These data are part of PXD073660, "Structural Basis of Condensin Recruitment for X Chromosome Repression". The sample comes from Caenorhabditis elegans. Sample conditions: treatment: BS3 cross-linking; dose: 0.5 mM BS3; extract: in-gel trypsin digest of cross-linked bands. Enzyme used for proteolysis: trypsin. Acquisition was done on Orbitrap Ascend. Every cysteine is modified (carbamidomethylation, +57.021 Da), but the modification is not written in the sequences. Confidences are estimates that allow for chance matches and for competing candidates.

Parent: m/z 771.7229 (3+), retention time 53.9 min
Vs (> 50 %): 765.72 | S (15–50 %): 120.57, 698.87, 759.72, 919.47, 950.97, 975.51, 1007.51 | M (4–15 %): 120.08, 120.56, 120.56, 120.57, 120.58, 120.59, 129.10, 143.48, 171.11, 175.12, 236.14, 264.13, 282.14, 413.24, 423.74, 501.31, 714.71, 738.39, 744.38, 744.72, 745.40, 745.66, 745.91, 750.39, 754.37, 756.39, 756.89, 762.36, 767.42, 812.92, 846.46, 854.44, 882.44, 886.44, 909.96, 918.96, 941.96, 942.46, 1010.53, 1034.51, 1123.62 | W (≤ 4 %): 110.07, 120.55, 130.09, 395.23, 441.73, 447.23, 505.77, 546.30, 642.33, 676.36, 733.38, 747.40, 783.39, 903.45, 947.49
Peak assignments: 110.07 [imm(H)], 175.12 [y(1)+], 282.14 [b(2)-H2O+], 395.23 [b(3)-H2O+], 413.24 [b(3)+], 441.73 [y(7)++], 501.31 [y(4)+], 505.77 [y(8)++], 642.33 [y(10)++], 698.87 [y(11)++], 714.71 [y(17)+++], 750.39 [y(6)-NH3+], 756.39 [y(12)++], 756.89 [y(12)++ iso1], 765.72 [precursor-H2O+++], 767.42 [y(6)+], 812.92 [y(13)++], 854.44 [y(14)-CH4SO++], 882.44 [y(7)+], 886.44 [y(14)++], 941.96 [y(15)-H2O++], 942.46 [y(15)-NH3++], 950.97 [y(15)++], 975.51 [y(16)-CH4SO++], 1007.51 [y(16)++], 1010.53 [y(8)+], 1123.62 [y(9)+]
Rank 1: [Acetyl]-EKIEM[Oxidation]LDLCLKDHEVNIR
Reliability: low
Could also be: EK[Acetyl]IEM[Oxidation]LDLCLKDHEVNIR, low
These differ only in where the modification sits.
Measured neutral mass: 2312.147 Da